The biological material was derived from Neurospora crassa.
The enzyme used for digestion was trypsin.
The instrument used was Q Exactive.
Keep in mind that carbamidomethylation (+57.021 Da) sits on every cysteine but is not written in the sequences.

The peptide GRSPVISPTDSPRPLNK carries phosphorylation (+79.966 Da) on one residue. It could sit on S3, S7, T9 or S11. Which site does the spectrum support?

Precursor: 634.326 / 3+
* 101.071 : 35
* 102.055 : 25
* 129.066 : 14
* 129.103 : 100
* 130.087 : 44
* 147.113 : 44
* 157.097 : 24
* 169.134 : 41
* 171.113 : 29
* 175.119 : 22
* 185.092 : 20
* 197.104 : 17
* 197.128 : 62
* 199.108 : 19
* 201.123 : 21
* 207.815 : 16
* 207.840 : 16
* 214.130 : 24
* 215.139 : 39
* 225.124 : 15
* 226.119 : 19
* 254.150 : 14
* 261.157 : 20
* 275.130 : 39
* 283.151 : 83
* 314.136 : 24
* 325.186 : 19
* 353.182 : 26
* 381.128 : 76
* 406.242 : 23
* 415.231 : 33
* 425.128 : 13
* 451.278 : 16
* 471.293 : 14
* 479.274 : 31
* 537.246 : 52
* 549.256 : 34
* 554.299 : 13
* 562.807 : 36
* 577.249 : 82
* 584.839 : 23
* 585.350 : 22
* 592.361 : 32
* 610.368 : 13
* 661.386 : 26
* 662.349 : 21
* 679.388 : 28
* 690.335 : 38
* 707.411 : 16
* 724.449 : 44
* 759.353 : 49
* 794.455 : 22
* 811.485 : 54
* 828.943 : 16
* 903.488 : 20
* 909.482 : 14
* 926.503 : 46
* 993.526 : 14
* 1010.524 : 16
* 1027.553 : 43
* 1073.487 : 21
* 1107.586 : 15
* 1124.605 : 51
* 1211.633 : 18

The signal assigned to b(3) at 381.128, b(5) at 577.249 and b(6) at 690.335 is compatible with S3 and not with S7. For b(3) at 381.128, b(5) at 577.249 and y(10) at 1124.605, S3 gives a match and placement on T9 gives none. The evidence from b(3) at 381.128, b(5) at 577.249 and y(7) at 811.485 fits S3 and not S11. The modified residue is S3: GRS[+79.9663]PVISPTDSPRPLNK.

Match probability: 99%
Annotated peaks:
y(1)-H2O	129.103
y(1)-NH3	130.087
y(1)	147.113
int. SP-CO	157.097
int. PV-CO	169.134
int. PT-CO	171.113
int. SP	185.092
b(2)-NH3	197.104
int. PV	197.128
int. PT	199.108
int. IS	201.123
b(2)	214.130
y(2)	261.157
b(3)-H3PO4	283.151
int. PTD	314.136
int. PLN	325.186
b(3)	381.128
y(7)^2+	406.242
y(4)	471.293
b(5)-H3PO4	479.274
a(5)	549.256
y(10)-NH3^2+	554.299
y(10)^2+	562.807
b(5)	577.249
b(6)-H3PO4	592.361
y(5)-NH3	610.368
b(7)-H3PO4	679.388
b(6)	690.335
y(6)	724.449
b(7)-H2O	759.353
y(7)-NH3	794.455
y(7)	811.485
b(16)-H3PO4^2+	828.943
y(8)-NH3	909.482
y(8)	926.503
y(9)-NH3	1010.524
y(9)	1027.553
y(10)-NH3	1107.586
y(10)	1124.605
y(11)	1211.633